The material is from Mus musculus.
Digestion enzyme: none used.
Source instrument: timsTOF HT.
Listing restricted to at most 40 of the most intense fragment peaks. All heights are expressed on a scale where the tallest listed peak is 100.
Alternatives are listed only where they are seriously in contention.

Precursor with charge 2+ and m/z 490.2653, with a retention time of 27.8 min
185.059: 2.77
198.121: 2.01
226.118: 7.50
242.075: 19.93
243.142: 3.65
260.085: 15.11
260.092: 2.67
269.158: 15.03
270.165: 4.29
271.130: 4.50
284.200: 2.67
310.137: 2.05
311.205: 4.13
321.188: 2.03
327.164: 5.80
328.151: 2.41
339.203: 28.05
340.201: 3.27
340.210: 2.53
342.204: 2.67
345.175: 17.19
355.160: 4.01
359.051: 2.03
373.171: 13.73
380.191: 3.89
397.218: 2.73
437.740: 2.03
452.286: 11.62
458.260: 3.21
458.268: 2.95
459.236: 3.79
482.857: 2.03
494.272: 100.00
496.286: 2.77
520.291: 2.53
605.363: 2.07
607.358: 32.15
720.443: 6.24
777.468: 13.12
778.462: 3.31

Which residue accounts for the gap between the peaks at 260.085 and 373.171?
The gap amounts to 113.086; the matching residue is leucine or isoleucine (L/I) at residue mass 113.084.

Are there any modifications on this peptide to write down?
No modification to report.

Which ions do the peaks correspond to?
y2+ (269.158), y3+ (397.218), y4+ (494.272), y5+ (607.358), y6+ (720.443), y7+ (777.468), b3+ (260.085), b4+ (373.171), y3-NH3+ (380.191), b2-H2O+ (185.059), b3-H2O+ (242.075), b4-H2O+ (355.160), a4+ (345.175), int PQ-CO (198.121), int PQ (226.118), int LPQ (339.203), int LLPQ (452.286)

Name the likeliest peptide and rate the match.
DSGLLPQIH 0.99